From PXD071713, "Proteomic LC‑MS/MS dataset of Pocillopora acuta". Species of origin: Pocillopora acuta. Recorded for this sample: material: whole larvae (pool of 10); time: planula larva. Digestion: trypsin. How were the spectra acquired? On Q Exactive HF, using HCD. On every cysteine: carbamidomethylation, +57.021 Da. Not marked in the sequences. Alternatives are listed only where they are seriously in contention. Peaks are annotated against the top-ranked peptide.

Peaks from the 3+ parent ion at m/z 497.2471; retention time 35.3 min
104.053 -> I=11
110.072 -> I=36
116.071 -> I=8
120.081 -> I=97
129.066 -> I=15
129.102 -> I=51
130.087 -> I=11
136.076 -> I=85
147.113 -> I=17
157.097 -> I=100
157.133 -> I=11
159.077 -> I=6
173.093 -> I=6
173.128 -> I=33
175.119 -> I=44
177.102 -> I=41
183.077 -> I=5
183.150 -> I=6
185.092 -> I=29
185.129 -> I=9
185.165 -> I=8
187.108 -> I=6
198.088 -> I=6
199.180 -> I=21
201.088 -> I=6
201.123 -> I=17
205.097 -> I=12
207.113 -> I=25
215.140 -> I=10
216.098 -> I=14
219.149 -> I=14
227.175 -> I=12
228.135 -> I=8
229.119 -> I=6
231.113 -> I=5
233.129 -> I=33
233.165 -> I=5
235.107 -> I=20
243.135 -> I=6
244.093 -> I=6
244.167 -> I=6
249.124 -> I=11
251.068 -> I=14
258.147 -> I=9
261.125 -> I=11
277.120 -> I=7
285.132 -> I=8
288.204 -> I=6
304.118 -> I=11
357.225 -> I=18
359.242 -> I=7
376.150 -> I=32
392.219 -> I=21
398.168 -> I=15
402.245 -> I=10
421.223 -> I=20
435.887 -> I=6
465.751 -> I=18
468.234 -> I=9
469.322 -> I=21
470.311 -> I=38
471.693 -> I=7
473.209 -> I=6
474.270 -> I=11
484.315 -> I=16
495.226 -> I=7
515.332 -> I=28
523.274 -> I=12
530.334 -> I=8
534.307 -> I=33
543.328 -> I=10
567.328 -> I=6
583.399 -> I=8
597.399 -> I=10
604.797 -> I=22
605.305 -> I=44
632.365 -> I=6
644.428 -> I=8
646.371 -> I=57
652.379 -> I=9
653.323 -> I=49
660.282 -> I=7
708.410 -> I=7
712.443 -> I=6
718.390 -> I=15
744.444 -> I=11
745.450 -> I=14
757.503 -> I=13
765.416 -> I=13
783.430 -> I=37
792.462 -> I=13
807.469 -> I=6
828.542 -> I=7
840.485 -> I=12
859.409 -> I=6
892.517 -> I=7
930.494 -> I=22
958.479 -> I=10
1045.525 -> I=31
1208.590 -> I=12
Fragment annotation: immonium M at 104.053, immonium H at 110.072, immonium F at 120.081, immonium Y at 136.076, a2 at 157.097, y1 at 175.119, b2 at 185.092, int(LN) at 228.135, int(PY-CO) at 233.129, int(PY) at 261.125, y2 at 288.204, int(PYD) at 376.150, y6(2+) at 392.219, y3 at 402.245, y10(3+) at 435.887, y7(2+) at 465.751, y11(3+) at 468.234, y4 at 515.332, y9(2+) at 604.797, y5 at 646.371, y10(2+) at 653.323, int(PYDFH) at 660.282, y6 at 783.430, y7 at 930.494, y8 at 1045.525, y9 at 1208.590
Ranked matches: {"SPPYDFHMLNLR": 0.99}
Mods: none
Elemental formula: C68H100N18O18S
Theoretical neutral mass: 1488.7184 Da
Bonds covered: 11 of 11
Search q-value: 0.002
Measured neutral mass: 1488.719 Da
Termini: one end was not made by the enzyme